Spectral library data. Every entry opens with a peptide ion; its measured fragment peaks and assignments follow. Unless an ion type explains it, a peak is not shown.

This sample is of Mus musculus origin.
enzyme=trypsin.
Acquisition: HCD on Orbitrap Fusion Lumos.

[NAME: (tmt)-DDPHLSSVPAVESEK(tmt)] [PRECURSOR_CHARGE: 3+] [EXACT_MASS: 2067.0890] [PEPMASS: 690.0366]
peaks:
{141.1019, 863} (int(PA-CO))
{169.0969, 1310} (int(PA))
{207.1237, 289} (int(PH-CO))
{230.1699, 1815} (tag ion)
{235.1186, 2115} (int(PH))
{268.1656, 635} (int(VPA))
{345.1978, 339} (b1)
{347.6715, 3115} (b4(2+))
{348.2026, 469} (int(PHL))
{376.2756, 2627} (y1)
{397.2070, 272} (int(PAVE))
{404.2135, 998} (b5(2+))
{435.2344, 376} (int(PHLS))
{438.7247, 376} (b6-H2O(2+))
{447.7292, 705} (b6(2+))
{460.2240, 10000} (b2)
{482.2402, 1115} (b7-H2O(2+))
{491.2453, 441} (b7(2+))
{505.3184, 689} (y2)
{522.2684, 308} (int(PHLSS))
{531.7749, 663} (b8-H2O(2+))
{557.2769, 1790} (b3)
{592.3503, 2815} (y3)
{666.3414, 373} (a4)
{694.3354, 1842} (b4)
{703.3831, 572} (y4-H2O)
{721.3925, 2625} (y4)
{807.4198, 344} (b5)
{820.4613, 1895} (y5)
{891.4976, 1520} (y6)
{894.4526, 389} (b6)
{963.4705, 786} (b7-H2O)
{970.5419, 344} (y7-H2O)
{981.4827, 657} (b7)
{988.5507, 7173} (y7)
{1034.5488, 294} (prec(2+))
{1052.5575, 411} (a8)
{1062.5446, 623} (b8-H2O)
{1080.5537, 349} (b8)
{1087.6232, 262} (y8)
{1261.6824, 575} (y10)
//
Match probability: 99%